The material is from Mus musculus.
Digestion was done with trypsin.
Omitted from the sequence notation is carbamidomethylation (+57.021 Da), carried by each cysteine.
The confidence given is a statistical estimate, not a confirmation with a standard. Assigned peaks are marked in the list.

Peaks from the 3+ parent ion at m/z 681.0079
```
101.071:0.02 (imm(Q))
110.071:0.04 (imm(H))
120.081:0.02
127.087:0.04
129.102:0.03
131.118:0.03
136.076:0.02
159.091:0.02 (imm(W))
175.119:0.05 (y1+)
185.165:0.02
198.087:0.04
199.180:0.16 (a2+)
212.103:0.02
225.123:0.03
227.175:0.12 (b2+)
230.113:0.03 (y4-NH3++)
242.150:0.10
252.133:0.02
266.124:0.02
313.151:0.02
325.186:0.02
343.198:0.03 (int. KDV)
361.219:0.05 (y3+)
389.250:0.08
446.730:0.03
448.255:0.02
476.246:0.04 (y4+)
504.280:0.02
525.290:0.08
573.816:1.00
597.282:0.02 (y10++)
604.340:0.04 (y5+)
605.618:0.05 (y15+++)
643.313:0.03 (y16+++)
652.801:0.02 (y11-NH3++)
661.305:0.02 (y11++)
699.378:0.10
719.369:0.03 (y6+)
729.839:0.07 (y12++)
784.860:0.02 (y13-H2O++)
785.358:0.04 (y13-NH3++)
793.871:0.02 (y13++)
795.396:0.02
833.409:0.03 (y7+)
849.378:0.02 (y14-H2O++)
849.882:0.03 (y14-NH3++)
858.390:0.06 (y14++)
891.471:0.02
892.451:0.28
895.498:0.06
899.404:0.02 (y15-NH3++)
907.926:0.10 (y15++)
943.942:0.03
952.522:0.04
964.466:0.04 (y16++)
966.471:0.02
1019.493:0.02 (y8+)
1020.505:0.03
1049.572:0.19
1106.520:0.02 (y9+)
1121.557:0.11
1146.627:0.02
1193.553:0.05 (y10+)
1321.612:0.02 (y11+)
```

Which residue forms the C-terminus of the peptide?
R (arginine).

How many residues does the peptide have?
17 residues long.

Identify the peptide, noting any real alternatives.
ILVEQHQSSWNDKDVSR (confidence 99%)